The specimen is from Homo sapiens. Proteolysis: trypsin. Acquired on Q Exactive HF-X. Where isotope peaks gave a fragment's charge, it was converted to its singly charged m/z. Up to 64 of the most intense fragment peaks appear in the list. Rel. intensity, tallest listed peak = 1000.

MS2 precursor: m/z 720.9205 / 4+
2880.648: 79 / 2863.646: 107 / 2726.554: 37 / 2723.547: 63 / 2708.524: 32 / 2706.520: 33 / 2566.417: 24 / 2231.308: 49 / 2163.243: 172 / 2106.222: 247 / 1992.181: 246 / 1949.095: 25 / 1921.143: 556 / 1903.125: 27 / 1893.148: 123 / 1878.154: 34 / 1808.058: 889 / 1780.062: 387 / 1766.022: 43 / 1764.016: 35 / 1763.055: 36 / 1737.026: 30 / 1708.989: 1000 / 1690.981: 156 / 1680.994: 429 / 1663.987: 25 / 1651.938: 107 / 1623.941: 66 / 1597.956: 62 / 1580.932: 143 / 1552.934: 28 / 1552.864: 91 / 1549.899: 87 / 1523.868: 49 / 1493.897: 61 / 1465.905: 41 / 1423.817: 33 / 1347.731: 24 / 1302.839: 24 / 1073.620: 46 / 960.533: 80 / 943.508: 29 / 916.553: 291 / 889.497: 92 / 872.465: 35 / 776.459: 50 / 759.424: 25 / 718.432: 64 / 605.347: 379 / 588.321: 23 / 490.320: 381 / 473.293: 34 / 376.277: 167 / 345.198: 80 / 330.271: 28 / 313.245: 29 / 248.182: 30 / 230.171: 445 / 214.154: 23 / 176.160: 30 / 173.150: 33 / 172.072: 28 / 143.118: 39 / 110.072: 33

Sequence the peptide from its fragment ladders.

The neutral mass calculated from the precursor m/z 720.9205 and charge 4+ is 2879.653 Da.

The y ions, taken from the C-terminus, build up from water plus a proton (19.018):
y1 376.277: +357.259 = K(+229.16)
y2 490.320: +114.043 = N
y3 605.347: +115.027 = D
y4 718.432: +113.085 = L/I
y6 889.497: +171.065 = a gap that fits G + N (order open)
y7 960.533: +71.036 = A
y8 1073.620: +113.087 = L/I
Last y ion to MH+: 1807.04 = unidentified residues

Start at 1.007 (a proton) and follow the b series from the N-terminus:
b1 345.198: +344.191 = D with the terminal +229.16
b? 916.553: +571.355 = unidentified residues
b? 1493.897: +577.344 = unidentified residues
b? 1580.932: +87.035 = S
b? 1708.989: +128.057 = Q
b? 1808.058: +99.069 = V
b? 1921.143: +113.085 = L/I
b? 1992.181: +71.038 = A
b? 2106.222: +114.041 = N
b? 2163.243: +57.021 = G

Putting the steps together: (tmt)-D{571.355}{577.344}SQVLANGLDNK(tmt). This is not a full sequence. Any L could be I.

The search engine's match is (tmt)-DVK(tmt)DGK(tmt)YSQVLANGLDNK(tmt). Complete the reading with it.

571.355 = VK(tmt)D (calculated 571.353)
577.344 = GK(tmt)Y (calculated 577.343)
The whole peptide comes to 2879.653 Da, against 2879.653 measured.

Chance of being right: 0.99
Annotation: internal-NG = 172.072, tag ion = 230.171, b(1) = 345.198, y(1) = 376.277, y(2)-NH3 = 473.293, y(2) = 490.320, y(3)-NH3 = 588.321, y(3) = 605.347, y(4) = 718.432, y(6)-NH3 = 872.465, y(6) = 889.497, b(4) = 916.553, y(7)-NH3 = 943.508, y(7) = 960.533, y(8) = 1073.620, a(7) = 1465.905, b(7) = 1493.897, a(8) = 1552.934, b(8) = 1580.932, a(9) = 1680.994, b(9)-H2O = 1690.981, b(9) = 1708.989, a(10) = 1780.062, b(10) = 1808.058, a(11) = 1893.148, b(11)-H2O = 1903.125, b(11) = 1921.143, b(12) = 1992.181, b(13) = 2106.222, b(14) = 2163.243